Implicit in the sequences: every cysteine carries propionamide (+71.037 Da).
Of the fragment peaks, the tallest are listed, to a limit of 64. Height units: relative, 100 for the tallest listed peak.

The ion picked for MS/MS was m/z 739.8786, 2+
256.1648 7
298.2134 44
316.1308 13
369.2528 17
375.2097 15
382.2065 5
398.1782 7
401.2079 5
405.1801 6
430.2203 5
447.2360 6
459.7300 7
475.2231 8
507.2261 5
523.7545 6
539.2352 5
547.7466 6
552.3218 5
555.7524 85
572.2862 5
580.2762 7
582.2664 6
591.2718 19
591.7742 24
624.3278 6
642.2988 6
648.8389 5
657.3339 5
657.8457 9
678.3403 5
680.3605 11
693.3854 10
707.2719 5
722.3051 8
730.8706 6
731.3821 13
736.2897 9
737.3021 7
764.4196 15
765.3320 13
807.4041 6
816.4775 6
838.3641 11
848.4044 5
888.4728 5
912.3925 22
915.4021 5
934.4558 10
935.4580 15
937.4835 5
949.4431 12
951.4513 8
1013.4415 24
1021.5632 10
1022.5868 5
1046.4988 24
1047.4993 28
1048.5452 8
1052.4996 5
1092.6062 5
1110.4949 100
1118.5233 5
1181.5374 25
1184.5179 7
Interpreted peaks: y3 = 375.2097, y6 = 765.3320, y7 = 912.3925, y8 = 1013.4415, y8²⁺ = 507.2261, y9 = 1110.4949, y9²⁺ = 555.7524, y10 = 1181.5374, y10²⁺ = 591.2718, b3 = 298.2134, b4 = 369.2528, y5-CH4SO = 572.2862, y7-CH4SO = 848.4044, y8-CH4SO = 949.4431, y9-CH4SO = 1046.4988, y9-CH4SO²⁺ = 523.7545, y10-H2O²⁺ = 582.2664, prec-H2O²⁺ = 730.8706, int(ALA) = 256.1648, int(PTFE) = 475.2231, y10²⁺ isotope = 591.7742, y9-CH4SO isotope = 1047.4993
Putative peptide: LALAPTFEM[+15.9949]NPMK
Chance of being right: 95%
Modifications: oxidation on M9; Chemical formula: C66H107N15O19S2; Monoisotopic mass: 1477.7309 Da; Explained intensity: 62%; Cleavages seen: 6 of 12

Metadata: Source organism: Homo sapiens. Recorded for this sample: material: cerebral cortex; clinical group: chronic traumatic encephalopathy; extract: sarkosyl-insoluble fraction. The digesting enzyme was trypsin. Acquisition instrument: timsTOF Pro.